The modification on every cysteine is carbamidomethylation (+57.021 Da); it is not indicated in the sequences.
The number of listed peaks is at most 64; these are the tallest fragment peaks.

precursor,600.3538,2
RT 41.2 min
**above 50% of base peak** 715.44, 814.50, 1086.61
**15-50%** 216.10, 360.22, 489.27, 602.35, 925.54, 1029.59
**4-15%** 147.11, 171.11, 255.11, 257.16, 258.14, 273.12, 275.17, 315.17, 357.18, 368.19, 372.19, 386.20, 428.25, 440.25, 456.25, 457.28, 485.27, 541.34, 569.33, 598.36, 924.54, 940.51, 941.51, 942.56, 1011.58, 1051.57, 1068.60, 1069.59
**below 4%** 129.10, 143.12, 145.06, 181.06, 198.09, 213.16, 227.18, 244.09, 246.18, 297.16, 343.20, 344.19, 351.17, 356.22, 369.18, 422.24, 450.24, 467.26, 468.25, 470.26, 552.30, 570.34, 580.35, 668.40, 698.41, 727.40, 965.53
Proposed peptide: IGSQVLLENVK (0.99)
Precursor error: +0.8 ppm
Bonds covered: 10 of 10
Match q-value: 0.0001
Protein match: Chaperone protein ClpB (clpB, Q99VB5)
Organism: Staphylococcus aureus
Fragment ions: y1 = 147.11; y2 = 246.18; y3 = 360.22; y4 = 489.27; y5 = 602.35; y6 = 715.44; y7 = 814.50; y8 = 942.56; y9 = 1029.59; y10 = 1086.61; b2 = 171.11; b3 = 258.14; b4 = 386.20; b5 = 485.27; b6 = 598.36; y1-H2O = 129.10; y3-NH3 = 343.20; y6-NH3 = 698.41; y8-NH3 = 925.54; y9-H2O = 1011.58; y10-H2O = 1068.60; y10-NH3 = 1069.59; b4-H2O = 368.19; b4-NH3 = 369.18; b5-H2O = 467.26; b5-NH3 = 468.25; b6-H2O = 580.35; a2 = 143.12; a5 = 457.28; internal GS = 145.06; internal SQ-H2O = 198.09; internal VL = 213.16; internal SQ = 216.10; internal LL = 227.18; internal EN = 244.09; internal GSQ-H2O = 255.11; internal GSQ = 273.12; internal SQV-H2O = 297.16; internal SQV = 315.17; internal LLE = 356.22; internal LEN = 357.18; internal GSQV = 372.19; internal SQVL = 428.25; internal LENV = 456.25; internal LLEN = 470.26

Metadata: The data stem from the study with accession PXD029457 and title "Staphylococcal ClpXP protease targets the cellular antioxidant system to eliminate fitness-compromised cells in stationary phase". The sample analysed here came from Staphylococcus aureus. Digestion was done with trypsin. Mass spectrometer: Orbitrap Fusion Lumos.